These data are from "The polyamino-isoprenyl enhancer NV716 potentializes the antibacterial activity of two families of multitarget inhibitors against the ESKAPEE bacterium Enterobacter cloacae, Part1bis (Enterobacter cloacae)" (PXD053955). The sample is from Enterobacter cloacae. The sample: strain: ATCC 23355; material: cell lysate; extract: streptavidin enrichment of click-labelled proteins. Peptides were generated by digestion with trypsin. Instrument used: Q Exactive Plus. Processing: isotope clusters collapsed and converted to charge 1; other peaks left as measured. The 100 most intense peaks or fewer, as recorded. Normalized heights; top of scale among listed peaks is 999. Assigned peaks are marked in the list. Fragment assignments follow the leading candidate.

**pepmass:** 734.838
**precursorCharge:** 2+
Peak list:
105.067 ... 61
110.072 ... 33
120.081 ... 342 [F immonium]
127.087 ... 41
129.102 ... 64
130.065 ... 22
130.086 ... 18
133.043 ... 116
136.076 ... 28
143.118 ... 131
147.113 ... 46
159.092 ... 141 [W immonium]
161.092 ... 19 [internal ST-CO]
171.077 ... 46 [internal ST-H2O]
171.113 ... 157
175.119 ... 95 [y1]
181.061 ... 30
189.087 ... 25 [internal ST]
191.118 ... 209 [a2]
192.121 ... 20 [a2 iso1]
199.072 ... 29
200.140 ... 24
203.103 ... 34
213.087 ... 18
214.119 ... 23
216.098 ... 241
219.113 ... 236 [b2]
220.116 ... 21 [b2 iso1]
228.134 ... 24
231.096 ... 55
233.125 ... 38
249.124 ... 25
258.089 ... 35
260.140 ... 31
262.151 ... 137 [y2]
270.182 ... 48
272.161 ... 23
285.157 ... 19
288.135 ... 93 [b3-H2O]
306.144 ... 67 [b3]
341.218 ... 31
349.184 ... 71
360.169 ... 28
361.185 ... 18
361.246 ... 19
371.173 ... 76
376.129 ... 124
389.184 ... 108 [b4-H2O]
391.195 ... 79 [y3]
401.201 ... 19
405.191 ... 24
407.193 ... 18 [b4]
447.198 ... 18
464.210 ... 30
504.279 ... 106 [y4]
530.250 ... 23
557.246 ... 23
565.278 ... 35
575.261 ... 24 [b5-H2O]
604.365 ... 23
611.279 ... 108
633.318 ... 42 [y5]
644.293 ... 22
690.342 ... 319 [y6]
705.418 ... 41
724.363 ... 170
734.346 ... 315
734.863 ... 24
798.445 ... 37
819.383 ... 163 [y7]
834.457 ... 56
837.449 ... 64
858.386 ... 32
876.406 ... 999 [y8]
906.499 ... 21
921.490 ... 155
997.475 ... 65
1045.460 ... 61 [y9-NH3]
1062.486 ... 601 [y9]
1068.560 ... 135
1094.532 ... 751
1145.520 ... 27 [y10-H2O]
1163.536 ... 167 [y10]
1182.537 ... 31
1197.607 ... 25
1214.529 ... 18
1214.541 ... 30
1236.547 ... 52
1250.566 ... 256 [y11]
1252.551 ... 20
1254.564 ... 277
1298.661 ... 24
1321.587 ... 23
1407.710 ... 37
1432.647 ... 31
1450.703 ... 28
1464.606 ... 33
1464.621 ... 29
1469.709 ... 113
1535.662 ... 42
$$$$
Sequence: FASTWGEGEIESR
ID confidence: 99%
Explained intensity: 48%
Bonds covered: 11 of 12
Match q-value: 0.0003
Taxon: Enterobacter cloacae
Order not fixed by the main ion series: F1-A2